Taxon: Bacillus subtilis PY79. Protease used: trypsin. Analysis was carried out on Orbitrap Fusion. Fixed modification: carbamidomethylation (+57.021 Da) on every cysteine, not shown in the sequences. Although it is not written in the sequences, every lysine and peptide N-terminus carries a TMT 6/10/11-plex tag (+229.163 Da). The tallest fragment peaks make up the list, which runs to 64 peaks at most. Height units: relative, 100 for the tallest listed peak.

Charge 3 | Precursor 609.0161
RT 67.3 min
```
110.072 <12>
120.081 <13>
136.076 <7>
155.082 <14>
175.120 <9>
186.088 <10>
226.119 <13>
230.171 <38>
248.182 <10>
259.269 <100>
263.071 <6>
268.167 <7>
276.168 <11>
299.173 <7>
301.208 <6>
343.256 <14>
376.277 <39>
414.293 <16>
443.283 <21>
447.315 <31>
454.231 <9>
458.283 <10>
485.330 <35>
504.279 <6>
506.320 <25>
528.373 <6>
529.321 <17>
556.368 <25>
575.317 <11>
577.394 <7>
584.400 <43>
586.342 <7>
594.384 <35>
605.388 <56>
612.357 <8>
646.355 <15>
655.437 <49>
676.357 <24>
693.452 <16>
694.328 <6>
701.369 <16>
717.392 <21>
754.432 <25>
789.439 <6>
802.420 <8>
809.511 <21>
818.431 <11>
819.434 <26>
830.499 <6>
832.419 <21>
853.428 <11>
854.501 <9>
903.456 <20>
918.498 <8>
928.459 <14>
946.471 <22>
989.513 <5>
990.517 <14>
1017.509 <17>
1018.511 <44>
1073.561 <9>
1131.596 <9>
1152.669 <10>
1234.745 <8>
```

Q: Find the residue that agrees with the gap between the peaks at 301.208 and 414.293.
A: Spacing 113.085 -> leucine or isoleucine (L/I), residue mass 113.084.

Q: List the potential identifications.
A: ALAVAPGLADAAAVETR (firm)

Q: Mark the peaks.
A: y1 = 175.120, y2 = 276.168, y4 = 504.279, y5 = 575.317, y6 = 646.355, y7 = 717.392, y8 = 832.419, y9 = 903.456, y11 = 1073.561, b1 = 301.208, b2 = 414.293, b3 = 485.330, b4 = 584.400, b5 = 655.437, b7 = 809.511, internal APG = 226.119, internal VAP = 268.167, internal PGLAD = 454.231, whole tag = 230.171

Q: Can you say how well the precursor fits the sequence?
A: That is an error of -2.4 ppm, since the calculated m/z is 609.0175.

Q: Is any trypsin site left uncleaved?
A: No missed sites.

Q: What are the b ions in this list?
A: b1, b2, b3, b4, b5 and b7.

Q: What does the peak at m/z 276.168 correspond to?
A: The m/z 276.168 peak is y2, meaning the last 2 residues (TR), charge 1+.